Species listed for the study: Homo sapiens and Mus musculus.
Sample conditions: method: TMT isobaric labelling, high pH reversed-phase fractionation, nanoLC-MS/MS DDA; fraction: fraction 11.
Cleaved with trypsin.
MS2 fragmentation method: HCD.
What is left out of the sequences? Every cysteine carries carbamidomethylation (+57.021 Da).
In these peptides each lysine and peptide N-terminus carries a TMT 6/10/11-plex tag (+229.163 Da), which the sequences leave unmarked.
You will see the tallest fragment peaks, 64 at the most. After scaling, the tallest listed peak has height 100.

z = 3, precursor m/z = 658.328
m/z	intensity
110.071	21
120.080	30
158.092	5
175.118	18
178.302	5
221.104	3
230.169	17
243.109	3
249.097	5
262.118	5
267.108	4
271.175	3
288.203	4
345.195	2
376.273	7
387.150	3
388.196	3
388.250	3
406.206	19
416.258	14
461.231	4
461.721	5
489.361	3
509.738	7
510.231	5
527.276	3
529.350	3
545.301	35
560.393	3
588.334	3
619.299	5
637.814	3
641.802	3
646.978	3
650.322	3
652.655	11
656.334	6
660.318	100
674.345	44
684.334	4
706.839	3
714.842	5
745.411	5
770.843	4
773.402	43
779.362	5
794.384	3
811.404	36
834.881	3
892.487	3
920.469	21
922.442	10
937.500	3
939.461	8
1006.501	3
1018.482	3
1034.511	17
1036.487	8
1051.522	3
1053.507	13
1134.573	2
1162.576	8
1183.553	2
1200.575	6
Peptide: WEDIFNQHEEQLR
How sure: 99%
Modifications: only the fixed ones | Monoisotopic mass: 1971.9642 Da | Share of listed intensity explained: 80% | Cleavages seen: 10 of 12 | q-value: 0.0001 | Source protein: Nik-related protein kinase (Nrk, Q9R0G8) | Species: Mus musculus | Observed mass: 1971.962 Da
Peak identities:
110.071	immonium H
120.080	immonium F
158.092	y_1-NH3+
175.118	y_1+
230.169	tag ion
243.109	NQ internal
249.097	HE-H2O internal
262.118	FN internal
267.108	HE internal
271.175	y_2-NH3+
288.203	y_2+
387.150	EEQ internal
388.250	a_1+
406.206	y_6++
461.231	y_7-H2O++
461.721	y_7-NH3++
527.276	b_2-H2O+
641.802	b_8-NH3++
650.322	b_8++
652.655	parent-NH3+++
656.334	y_5-H2O+
660.318	b_3+
674.345	y_5+
714.842	b_9++
745.411	a_4+
770.843	b_10-NH3++
773.402	b_4+
779.362	b_10++
794.384	y_6-NH3+
811.404	y_6+
834.881	b_11-NH3++
920.469	b_5+
922.442	y_7-NH3+
939.461	y_7+
1034.511	b_6+
1036.487	y_8-NH3+
1053.507	y_8+
1134.573	a_7+
1162.576	b_7+
1183.553	y_9-NH3+
1200.575	y_9+